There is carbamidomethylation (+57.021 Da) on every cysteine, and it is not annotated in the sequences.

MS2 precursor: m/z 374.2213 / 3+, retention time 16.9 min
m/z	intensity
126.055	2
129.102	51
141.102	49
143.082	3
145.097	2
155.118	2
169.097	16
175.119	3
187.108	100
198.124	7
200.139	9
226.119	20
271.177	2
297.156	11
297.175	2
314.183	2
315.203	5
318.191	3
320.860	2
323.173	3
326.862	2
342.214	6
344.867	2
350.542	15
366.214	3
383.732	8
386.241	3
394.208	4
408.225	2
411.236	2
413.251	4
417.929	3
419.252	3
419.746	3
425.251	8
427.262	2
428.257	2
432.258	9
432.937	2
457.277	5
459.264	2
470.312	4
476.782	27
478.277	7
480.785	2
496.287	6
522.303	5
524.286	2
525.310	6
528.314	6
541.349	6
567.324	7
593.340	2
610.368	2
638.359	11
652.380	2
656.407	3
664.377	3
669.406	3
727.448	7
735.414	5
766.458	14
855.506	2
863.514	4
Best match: APPQAKAAAKPA [99%]
Molecular formula: C50H85N15O14; Monoisotopic mass: 1119.6400 Da; Precursor mass error: +1.8 ppm; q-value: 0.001; Protein: Large ribosomal subunit protein eL6 (LOC113503104, A0A7E5WJ27); Location: 2-13; Taxon: Trichoplusia ni; Neutral mass: 1119.642 Da
Marked peaks:
126.055	2	unknown
129.102	51	unknown
141.102	49	a2
143.082	3	internal AA
145.097	2	unknown
155.118	2	unknown
169.097	16	b2
175.119	3	unknown
187.108	100	y2
198.124	7	internal PQ-CO
200.139	9	internal AK
226.119	20	internal PQ
271.177	2	internal AKA
297.156	11	internal PQA
297.175	2	b6 2+
314.183	2	unknown
315.203	5	y3
318.191	3	y10 3+
320.860	2	unknown
323.173	3	internal PPQ
326.862	2	unknown
342.214	6	internal AKAA
344.867	2	unknown
350.542	15	y11 3+
366.214	3	a4
383.732	8	unknown
386.241	3	y4
394.208	4	b4
408.225	2	unknown
411.236	2	unknown
413.251	4	unknown
417.929	3	unknown
419.252	3	unknown
419.746	3	y9-NH3 2+
425.251	8	internal PQAK
427.262	2	unknown
428.257	2	y9 2+
432.258	9	unknown
432.937	2	unknown
457.277	5	y5
459.264	2	b10-NH3 2+
470.312	4	unknown
476.782	27	y10 2+
478.277	7	unknown
480.785	2	unknown
496.287	6	internal PQAKA
522.303	5	internal PPQAK
524.286	2	unknown
525.310	6	y11 2+
528.314	6	y6
541.349	6	unknown
567.324	7	internal PQAKAA
593.340	2	b6
610.368	2	unknown
638.359	11	unknown
652.380	2	unknown
656.407	3	y7
664.377	3	b7
669.406	3	unknown
727.448	7	y8
735.414	5	b8
766.458	14	unknown
855.506	2	y9
863.514	4	unknown

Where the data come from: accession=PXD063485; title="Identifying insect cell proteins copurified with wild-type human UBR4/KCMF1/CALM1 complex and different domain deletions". The biological source of the sample is Trichoplusia ni. Sample conditions: strain: High Five cells; material: purified recombinant human UBR4/KCMF1/CALM1 complex with copurified insect proteins; extract: HisTrap affinity and size-exclusion purification. Cleavage enzyme: Asp-N. The instrument in this experiment was Orbitrap Exploris 480; ions were fragmented by HCD.